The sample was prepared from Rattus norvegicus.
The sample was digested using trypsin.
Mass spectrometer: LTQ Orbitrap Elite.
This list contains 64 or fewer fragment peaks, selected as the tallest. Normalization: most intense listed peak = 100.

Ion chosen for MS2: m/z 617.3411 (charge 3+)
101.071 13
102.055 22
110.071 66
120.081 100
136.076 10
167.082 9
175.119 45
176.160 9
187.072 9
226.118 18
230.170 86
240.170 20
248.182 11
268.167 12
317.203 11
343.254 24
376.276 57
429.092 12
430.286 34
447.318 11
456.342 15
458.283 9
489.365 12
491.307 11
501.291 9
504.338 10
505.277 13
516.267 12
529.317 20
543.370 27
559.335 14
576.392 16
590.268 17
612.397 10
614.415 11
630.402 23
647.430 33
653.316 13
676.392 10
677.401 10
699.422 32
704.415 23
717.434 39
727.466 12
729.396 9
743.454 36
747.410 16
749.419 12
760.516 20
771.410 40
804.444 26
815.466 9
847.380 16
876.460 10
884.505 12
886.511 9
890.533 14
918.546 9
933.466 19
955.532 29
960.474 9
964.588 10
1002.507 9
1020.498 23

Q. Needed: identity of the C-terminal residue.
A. Arginine, i.e. R.

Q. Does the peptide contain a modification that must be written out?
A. Yes. Modification(s): a TMT 6/10/11-plex tag on the N-terminus.

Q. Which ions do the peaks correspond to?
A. 175.119 = y1 +R | 505.277 = y4 +QTT | 747.410 = y6 +EL | 933.466 = y8 +GE | 1020.498 = y9 +S | 317.203 = b1 +[TMT6plex]-S | 430.286 = b2 +I | 543.370 = b3 +L | 630.402 = b4 +S | 717.434 = b5 +S | 729.396 = y6-H2O | 612.397 = b4-H2O | 699.422 = b5-H2O | 101.071 = immonium Q | 102.055 = immonium E | 230.170 = tag ion

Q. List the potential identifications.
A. [TMT6plex]-SILSSLSGEELQTTR
Posterior probability: 0.99

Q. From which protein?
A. Family with sequence similarity 114, member A2 (Fam114a2, A0ABK0LAK6), residues 264 to 278; it is shared, with other genes numbering 1.

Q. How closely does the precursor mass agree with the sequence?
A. The theoretical m/z is 617.3405, which gives an error of +1.0 ppm.

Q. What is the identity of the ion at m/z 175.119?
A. m/z 175.119 is labelled y1, which refers to the last residue (R), charge 1+.